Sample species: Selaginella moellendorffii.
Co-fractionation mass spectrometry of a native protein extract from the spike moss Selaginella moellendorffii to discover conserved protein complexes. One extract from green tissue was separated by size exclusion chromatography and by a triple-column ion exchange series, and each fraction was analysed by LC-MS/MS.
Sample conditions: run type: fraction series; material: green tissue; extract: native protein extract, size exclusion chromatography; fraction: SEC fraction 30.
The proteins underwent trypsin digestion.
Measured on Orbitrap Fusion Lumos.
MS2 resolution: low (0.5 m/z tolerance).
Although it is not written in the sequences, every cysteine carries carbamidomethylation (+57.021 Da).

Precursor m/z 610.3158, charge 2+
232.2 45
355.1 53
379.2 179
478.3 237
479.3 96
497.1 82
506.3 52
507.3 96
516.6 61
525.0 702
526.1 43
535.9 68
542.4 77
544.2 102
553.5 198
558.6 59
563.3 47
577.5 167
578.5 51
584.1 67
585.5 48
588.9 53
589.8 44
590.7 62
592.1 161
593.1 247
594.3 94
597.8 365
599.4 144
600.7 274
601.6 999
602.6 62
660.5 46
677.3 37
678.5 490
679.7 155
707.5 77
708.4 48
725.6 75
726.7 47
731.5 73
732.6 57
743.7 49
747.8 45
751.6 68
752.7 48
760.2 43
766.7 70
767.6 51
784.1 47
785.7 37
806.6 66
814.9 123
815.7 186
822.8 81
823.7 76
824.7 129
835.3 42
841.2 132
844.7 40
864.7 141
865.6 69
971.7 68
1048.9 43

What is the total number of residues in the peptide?
Peptide length = 11 residues.

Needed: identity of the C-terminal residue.
R, that is, arginine.

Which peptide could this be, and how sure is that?
NGPSWTVVFGR
Confidence in the match: 99%

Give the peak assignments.
232.2 is y2; 379.2 is y3; 478.3 is y4; 479.3 is y4 13C; 525.0 is y9^2; 542.4 is b5; 553.5 is y10^2; 577.5 is y5; 578.5 is y5 13C; 601.6 is precursor-H2O^2; 660.5 is y6-H2O; 678.5 is y6; 679.7 is y6 13C; 864.7 is y7; 865.6 is y7 13C; 971.7 is b9-NH3

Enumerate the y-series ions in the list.
y2, y3, y4, y5, y6, y7, y9 and y10.